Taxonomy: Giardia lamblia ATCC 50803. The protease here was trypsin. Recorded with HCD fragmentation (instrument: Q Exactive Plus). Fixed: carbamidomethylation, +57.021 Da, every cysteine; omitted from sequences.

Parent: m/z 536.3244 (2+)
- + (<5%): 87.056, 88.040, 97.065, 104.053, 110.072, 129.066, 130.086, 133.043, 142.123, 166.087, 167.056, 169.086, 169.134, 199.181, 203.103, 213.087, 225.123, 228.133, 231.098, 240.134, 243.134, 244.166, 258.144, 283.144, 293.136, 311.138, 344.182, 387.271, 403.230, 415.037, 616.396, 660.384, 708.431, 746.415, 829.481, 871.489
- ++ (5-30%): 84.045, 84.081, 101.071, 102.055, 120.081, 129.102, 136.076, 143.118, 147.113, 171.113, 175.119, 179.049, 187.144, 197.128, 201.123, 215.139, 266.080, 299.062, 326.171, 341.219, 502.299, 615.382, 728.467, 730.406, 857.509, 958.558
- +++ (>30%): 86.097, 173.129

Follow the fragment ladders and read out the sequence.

Precursor at m/z 536.3244 and 2+, hence neutral mass 1070.634 Da.

Take water plus a proton (19.018) as the start and read the y series from the C-terminus:
y1 175.119: +156.101 = R
y3 387.271: +212.152 = possibly L/I + V (order not shown)
y4 502.299: +115.028 = D
y5 615.382: +113.083 = L/I
y6 728.467: +113.085 = L/I
y7 857.509: +129.042 = E
y8 958.558: +101.049 = T
The last y ion falls 113.08 short of MH+, which corresponds to L/I

b ladder, read from the N-terminal end, beginning with a proton (1.007):
b2 215.139: +214.132 = possibly L/I + T (order not shown)
b3 344.182: +129.043 = E

So far the sequence reads LTELLD(212.152 Da)R, with masses in place of the unread parts. Mass does not tell L from I, so L stands for either.

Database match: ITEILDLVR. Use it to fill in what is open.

212.152 Da is LV, whose residues add up to 212.152.
The peptide's calculated mass is 1070.634 Da.

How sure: 0.99
Annotated peaks: 86.10 is imm L/I | 215.14 is b2 | 857.51 is y7 | 187.14 is a2 | 615.38 is y5 | 197.13 is b2-H2O | 175.12 is y1 | 728.47 is y6 | 502.30 is y4 | 958.56 is y8 | 84.05 is imm E-H2O | 326.17 is b3-H2O | 102.06 is imm E | 387.27 is y3 | 243.13 is int. EI | 231.10 is int. TE | 344.18 is b3 | 203.10 is int. TE-CO | 88.04 is imm D | 225.12 is int. EI-H2O | 213.09 is int. TE-H2O